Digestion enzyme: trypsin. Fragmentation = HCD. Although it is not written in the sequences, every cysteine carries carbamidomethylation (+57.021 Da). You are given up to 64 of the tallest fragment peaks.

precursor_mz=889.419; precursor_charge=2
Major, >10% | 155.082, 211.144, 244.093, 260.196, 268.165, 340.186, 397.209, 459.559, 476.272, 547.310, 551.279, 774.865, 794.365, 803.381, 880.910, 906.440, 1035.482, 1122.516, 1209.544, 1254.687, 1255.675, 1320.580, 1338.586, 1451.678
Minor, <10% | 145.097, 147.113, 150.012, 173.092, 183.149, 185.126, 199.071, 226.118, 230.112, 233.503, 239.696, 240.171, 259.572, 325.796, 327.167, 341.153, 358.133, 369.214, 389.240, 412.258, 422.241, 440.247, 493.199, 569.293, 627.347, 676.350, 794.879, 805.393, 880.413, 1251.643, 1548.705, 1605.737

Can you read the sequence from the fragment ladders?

Neutral mass 1776.823 Da (precursor m/z 889.419, 2+).

y ions read from the C-terminal end; the starting point is water plus a proton (19.018):
y1 147.113: +128.095 = K
y2 260.196: +113.083 = L/I
y3 389.240: +129.044 = tentatively E
y4 476.272: +87.032 = S
y5 547.310: +71.038 = A
y6 676.350: +129.040 = E
y7 805.393: +129.043 = E
y8 906.440: +101.047 = T
y9 1035.482: +129.042 = E
y10 1122.516: +87.034 = S
y11 1209.544: +87.028 = S
y12 1338.586: +129.042 = E
y13 1451.678: +113.092 = L/I
y15 1605.737: +154.059 = tentatively G + P, order unknown
The whole peptide (MH+) lies 172.09 above the last y ion, matching tentatively A + T, order unknown

The b series is read from the N-terminus and starts from a proton (1.007):
b2 173.092: +172.085 = tentatively A + T, order unknown
b3 230.112: +57.020 = G
b4 327.167: +97.055 = P
b5 440.247: +113.080 = L/I
b6 569.293: +129.046 = E

What the steps support is {172.085}GPLESSETEEAS{129.044}LK; they leave the rest open. Read L as L or I.

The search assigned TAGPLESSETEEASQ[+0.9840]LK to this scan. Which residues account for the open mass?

172.085 = TA (calculated 172.085)
129.044 = Q[+0.9840] (calculated 129.043)
Whole peptide: calculated 1776.827 Da, measured 1776.823.

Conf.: 99%
Explained peaks: 145.097 -> a2 | 147.113 -> y1 | 155.082 -> b2-H2O | 173.092 -> b2 | 183.149 -> internal PL-CO | 211.144 -> internal PL | 226.118 -> internal AGP | 230.112 -> b3 | 260.196 -> y2 | 268.165 -> internal GPL | 327.167 -> b4 | 340.186 -> internal PLE | 389.240 -> y3 | 397.209 -> internal GPLE | 412.258 -> a5 | 422.241 -> b5-H2O | 440.247 -> b5 | 476.272 -> y4 | 547.310 -> y5 | 551.279 -> b6-H2O | 569.293 -> b6 | 676.350 -> y6 | 774.865 -> y14 2+ | 794.365 -> y15-H2O 2+ | 803.381 -> y15 2+ | 805.393 -> y7 | 880.413 -> p-H2O 2+ | 880.910 -> p-NH3 2+ | 906.440 -> y8 | 1035.482 -> y9 | 1122.516 -> y10 | 1209.544 -> y11 | 1320.580 -> y12-H2O | 1338.586 -> y12 | 1451.678 -> y13 | 1605.737 -> y15